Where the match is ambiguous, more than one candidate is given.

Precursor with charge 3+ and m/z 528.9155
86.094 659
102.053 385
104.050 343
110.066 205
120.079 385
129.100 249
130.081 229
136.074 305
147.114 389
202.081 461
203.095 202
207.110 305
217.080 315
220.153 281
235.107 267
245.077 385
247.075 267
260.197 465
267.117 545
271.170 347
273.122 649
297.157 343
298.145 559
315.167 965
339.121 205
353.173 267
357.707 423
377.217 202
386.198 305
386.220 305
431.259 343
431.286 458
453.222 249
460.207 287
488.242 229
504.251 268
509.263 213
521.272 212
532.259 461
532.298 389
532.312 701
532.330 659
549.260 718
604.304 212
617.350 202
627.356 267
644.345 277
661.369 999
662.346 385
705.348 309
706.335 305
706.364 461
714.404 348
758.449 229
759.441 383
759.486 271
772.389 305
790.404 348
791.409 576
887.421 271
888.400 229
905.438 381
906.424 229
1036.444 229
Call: NSIAYMDEETGNLK 0.99
Chemical formula: C66H105N17O26S | Intensity explained: 40% | Cleavages seen: 10 of 13 | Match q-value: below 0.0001 | Taxon: Homo sapiens | Stretches of unproven order: N1-S2, G11-N12
Matched peaks: y1 (147.114) | y2 (260.197) | y4 (431.259) | y5 (532.312) | y7 (790.404) | y8 (905.438) | y8(2+) (453.222) | y9 (1036.444) | b2 (202.081) | b3 (315.167) | b4 (386.198) | b5 (549.260) | y7-18 (772.389) | y8-18 (887.421) | y8-17 (888.400) | b3-18 (297.157) | b3-17 (298.145) | a5 (521.272) | internal-TGN (273.122) | imm. L/I (86.094) | imm. M (104.050) | imm. Y (136.074)

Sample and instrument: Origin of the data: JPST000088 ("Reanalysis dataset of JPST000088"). Taxon: Homo sapiens. Proteolytic enzyme: trypsin. The instrument used was TripleTOF 5600.